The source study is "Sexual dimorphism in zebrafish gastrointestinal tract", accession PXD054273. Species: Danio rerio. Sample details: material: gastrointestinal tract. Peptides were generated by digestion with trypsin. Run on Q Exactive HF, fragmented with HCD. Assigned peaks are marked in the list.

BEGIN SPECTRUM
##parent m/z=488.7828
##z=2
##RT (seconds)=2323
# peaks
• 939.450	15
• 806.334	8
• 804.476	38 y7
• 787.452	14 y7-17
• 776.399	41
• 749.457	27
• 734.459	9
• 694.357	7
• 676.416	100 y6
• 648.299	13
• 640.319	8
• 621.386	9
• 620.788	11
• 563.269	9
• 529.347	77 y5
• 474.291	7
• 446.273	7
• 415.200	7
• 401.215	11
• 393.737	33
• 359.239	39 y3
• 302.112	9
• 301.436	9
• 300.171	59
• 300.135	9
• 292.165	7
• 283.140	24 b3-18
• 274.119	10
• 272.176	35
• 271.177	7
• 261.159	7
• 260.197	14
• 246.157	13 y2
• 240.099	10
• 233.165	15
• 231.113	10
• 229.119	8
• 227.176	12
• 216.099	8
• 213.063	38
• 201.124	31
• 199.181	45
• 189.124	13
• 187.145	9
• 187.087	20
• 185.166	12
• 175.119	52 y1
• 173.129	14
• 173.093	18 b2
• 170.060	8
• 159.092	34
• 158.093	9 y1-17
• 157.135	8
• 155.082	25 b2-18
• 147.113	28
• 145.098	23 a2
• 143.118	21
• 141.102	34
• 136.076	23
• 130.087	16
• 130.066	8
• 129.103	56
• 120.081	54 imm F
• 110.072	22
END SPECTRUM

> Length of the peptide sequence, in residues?
9 residues in total.

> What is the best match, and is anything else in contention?
ATQFGILAR, 0.99

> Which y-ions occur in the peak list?
y1, y2, y3, y5, y6 and y7.